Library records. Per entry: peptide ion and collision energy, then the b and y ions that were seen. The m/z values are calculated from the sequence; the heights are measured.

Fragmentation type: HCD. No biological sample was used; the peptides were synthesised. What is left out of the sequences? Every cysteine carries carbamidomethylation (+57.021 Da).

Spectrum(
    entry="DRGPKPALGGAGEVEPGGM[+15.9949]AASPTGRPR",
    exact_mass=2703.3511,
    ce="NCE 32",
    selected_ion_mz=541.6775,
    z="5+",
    Mz=np.array([175.119, 272.135, 272.172, 329.157, 342.201, 353.850, 385.717, 402.879, 421.236, 424.216, 456.754, 475.264, 510.783, 530.272, 530.274, 539.294, 554.305, 558.783, 587.293, 603.815, 635.820, 653.349, 683.395, 700.341, 717.870, 722.394, 770.427, 835.478, 1206.623]),
    h=np.array([29, 28, 44, 10, 28, 8, 41, 128, 78, 807, 142, 18, 71, 55, 55, 84, 68, 73, 198, 999, 575, 215, 26, 26, 120, 11, 11, 28, 17]),
    assignment=["y1", "b2", "y2", "b3", "y6++", "y10+++", "y7++", "b13+++", "y8++", "y13+++", "y9++", "b10++", "b11++", "y10++", "b17+++", "b12++", "b5", "y11++", "y12++", "b13++", "y13++", "b14++", "y6", "y14++", "b15++", "b7", "y7", "b8", "b13"]
)

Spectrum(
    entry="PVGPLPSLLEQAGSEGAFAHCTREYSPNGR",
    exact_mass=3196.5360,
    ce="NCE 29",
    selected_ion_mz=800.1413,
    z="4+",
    Mz=np.array([175.119, 197.128, 232.140, 254.150, 351.203, 443.236, 459.542, 464.287, 530.268, 532.244, 555.923, 561.340, 574.930, 617.945, 620.280, 646.955, 648.372, 665.962, 688.810, 689.641, 693.331, 724.328, 761.456, 797.863, 822.374, 833.381, 861.892, 874.540, 912.093, 926.413, 969.929, 998.440, 1001.146, 1003.582, 1033.958, 1097.988, 1131.641, 1162.509, 1219.051, 1367.635]),
    h=np.array([72, 200, 37, 158, 35, 44, 26, 596, 39, 46, 37, 20, 90, 73, 85, 92, 163, 122, 235, 101, 73, 225, 427, 281, 21, 137, 804, 354, 168, 303, 313, 999, 27, 215, 516, 221, 62, 169, 74, 42]),
    assignment=["y1", "b2", "y2", "b3", "b4", "y4", "y11+++", "b5", "y5", "y13+++", "y14+++", "b6", "y15+++", "y16+++", "y10++", "y17+++", "b7", "y18+++", "y11++", "y19+++", "y6", "y12++", "b8", "y13++", "y7", "y14++", "y15++", "b9", "y25+++", "y16++", "y17++", "y18++", "y28+++", "b10", "y19++", "y20++", "b11", "y21++", "y22++", "y25++"]
)

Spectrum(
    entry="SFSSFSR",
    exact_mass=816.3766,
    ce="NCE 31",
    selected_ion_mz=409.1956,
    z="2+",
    Mz=np.array([175.119, 235.108, 262.151, 322.140, 409.219, 496.251, 583.283, 730.352]),
    h=np.array([136, 178, 44, 23, 153, 204, 999, 30]),
    assignment=["y1", "b2", "y2", "b3", "y3", "y4", "y5", "y6"]
)

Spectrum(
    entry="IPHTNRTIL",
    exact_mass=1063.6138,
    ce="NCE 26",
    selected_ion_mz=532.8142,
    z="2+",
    Mz=np.array([132.102, 211.144, 348.203, 410.725, 427.746, 467.267, 476.272, 502.335, 616.378, 717.425, 820.442, 854.484, 951.537]),
    h=np.array([14, 53, 50, 56, 999, 203, 681, 6, 37, 123, 8, 158, 40]),
    assignment=["y1", "b2", "b3", "b7++", "y7++", "b8++", "y8++", "y4", "y5", "y6", "b7", "y7", "y8"]
)

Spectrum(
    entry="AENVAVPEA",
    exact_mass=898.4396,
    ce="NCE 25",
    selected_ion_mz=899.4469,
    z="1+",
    Mz=np.array([201.087, 219.098, 315.130, 316.150, 414.198, 415.219, 485.235, 486.256, 584.304, 585.324, 681.357, 810.399]),
    h=np.array([17, 5, 89, 408, 160, 121, 646, 14, 999, 3, 10, 8]),
    assignment=["b2", "y2", "b3", "y3", "b4", "y4", "b5", "y5", "b6", "y6", "b7", "b8"]
)

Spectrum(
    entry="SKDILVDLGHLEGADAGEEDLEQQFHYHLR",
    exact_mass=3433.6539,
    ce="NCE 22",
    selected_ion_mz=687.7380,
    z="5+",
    Mz=np.array([175.119, 216.134, 444.245, 457.570, 495.913, 521.939, 538.927, 545.618, 564.625, 564.789, 581.941, 600.948, 607.639, 624.627, 629.310, 650.653, 656.398, 660.862, 685.852, 724.891, 725.384, 743.365, 771.425, 782.404, 807.887, 817.923, 846.434, 872.408, 900.919, 910.955, 1032.990]),
    h=np.array([27, 51, 46, 70, 66, 70, 109, 83, 86, 156, 70, 170, 79, 97, 536, 61, 57, 97, 432, 213, 135, 999, 81, 898, 823, 570, 742, 168, 203, 572, 148]),
    assignment=["y1", "b2", "b4", "y10+++", "y11+++", "b15+++", "y12+++", "b16+++", "b17+++", "y8++", "y13+++", "y14+++", "b18+++", "y15+++", "y9++", "b19+++", "b6", "b12++", "y10++", "b14++", "y5", "y11++", "b7", "b15++", "y12++", "b16++", "b17++", "y13++", "y14++", "b18++", "b20++"]
)

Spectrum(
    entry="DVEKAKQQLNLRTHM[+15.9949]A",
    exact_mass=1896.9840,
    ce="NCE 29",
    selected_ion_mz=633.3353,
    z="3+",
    Mz=np.array([215.103, 237.090, 344.145, 372.695, 374.149, 400.219, 429.716, 464.248, 472.240, 475.197, 486.258, 520.790, 543.277, 550.287, 577.812, 614.317, 631.298, 634.354, 671.372, 678.364, 712.404, 713.883, 744.382, 762.928, 777.930, 799.431, 831.458, 842.452, 858.425, 927.489, 971.509, 1099.568, 1227.626]),
    h=np.array([697, 585, 190, 27, 81, 24, 36, 49, 81, 65, 104, 100, 200, 122, 47, 207, 123, 87, 85, 383, 100, 735, 154, 97, 659, 63, 999, 726, 387, 47, 139, 51, 35]),
    assignment=["b2", "y2", "b3", "y6++", "y3", "b7++", "y7++", "b8++", "b4", "y4", "y8++", "b9++", "b5", "y9++", "b10++", "y10++", "y5", "b11++", "b6", "y11++", "b12++", "y12++", "y6", "b13++", "y13++", "b7", "b14++", "y14++", "y7", "b8", "y8", "y9", "y10"]
)